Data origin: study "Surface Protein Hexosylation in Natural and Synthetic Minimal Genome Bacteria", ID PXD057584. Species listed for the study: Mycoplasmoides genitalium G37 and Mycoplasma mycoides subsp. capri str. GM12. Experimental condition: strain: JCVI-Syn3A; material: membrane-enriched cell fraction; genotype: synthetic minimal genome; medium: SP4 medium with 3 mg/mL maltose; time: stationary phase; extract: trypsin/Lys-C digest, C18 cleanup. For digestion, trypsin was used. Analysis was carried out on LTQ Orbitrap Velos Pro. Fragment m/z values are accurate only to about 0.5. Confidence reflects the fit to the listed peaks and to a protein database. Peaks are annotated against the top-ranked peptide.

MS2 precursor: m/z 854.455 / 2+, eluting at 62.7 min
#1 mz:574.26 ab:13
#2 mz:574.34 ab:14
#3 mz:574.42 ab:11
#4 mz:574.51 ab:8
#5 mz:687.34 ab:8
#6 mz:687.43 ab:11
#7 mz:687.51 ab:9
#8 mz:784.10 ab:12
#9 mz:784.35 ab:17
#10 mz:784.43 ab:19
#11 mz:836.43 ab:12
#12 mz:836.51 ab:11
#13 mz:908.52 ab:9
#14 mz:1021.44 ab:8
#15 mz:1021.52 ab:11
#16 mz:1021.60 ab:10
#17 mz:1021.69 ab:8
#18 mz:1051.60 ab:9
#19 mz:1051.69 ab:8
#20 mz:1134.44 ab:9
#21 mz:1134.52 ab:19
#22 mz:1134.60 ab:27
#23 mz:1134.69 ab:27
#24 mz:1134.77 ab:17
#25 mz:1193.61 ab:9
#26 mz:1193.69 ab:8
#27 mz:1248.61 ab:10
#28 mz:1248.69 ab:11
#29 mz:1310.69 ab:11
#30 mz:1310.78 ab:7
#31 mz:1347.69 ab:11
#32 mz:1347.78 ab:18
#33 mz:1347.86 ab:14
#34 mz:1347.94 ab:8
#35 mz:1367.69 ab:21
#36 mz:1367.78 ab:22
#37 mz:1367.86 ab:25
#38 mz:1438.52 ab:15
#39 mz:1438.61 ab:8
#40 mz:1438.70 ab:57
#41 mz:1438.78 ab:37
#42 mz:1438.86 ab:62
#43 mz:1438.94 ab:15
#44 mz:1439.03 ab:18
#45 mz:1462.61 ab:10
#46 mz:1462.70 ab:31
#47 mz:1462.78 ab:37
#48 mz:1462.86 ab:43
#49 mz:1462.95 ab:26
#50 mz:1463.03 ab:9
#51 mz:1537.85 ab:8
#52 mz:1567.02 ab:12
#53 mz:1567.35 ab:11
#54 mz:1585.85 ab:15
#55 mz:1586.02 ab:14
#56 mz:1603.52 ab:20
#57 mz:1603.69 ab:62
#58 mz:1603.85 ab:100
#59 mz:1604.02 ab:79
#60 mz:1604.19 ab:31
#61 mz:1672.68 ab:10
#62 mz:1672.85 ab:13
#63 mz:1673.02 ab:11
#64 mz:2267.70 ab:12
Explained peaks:
* 574.34 = y5
* 687.43 = y6
* 908.52 = b9
* 1021.52 = b10
* 1051.60 = y9
* 1134.60 = b11
* 1248.69 = b12
* 1310.69 = y12
* 1347.78 = b13
* 1367.86 = y13
* 1438.86 = y14
* 1462.86 = b14
* 1537.85 = y15
Hits:
1) (cam)-LVAGGSDNHLINVDVK: very weak, 35%